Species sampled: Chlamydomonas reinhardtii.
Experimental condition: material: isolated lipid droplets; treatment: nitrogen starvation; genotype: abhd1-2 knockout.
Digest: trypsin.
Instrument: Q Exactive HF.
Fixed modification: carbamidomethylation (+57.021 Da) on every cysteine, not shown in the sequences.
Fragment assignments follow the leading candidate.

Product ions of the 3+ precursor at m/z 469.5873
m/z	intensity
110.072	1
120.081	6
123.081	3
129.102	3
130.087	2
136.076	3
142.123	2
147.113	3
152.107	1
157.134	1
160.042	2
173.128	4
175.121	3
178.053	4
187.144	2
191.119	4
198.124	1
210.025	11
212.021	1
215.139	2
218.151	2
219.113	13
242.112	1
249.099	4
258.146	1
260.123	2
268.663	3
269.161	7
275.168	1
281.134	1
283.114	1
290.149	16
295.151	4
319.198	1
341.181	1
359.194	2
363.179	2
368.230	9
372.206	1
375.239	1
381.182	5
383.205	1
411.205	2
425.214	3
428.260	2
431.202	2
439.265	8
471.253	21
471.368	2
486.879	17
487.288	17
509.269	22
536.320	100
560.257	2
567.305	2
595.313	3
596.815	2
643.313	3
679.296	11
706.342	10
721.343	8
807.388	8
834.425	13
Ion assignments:
y1 +K 147.113
y2 +A 218.151
y3 +T 319.198
y5 +PA 487.288
y7 +PD[+21.9819] 721.343
y8 +L 834.425
y12 2+ 596.815
b2 +LT 215.139
y1-H2O 129.102
y1-NH3 130.087
a2 187.144
Top candidate: LTTSAVLPDPATAK plus a sodium ion in place of a proton (+21.982 Da), site not determined [40%]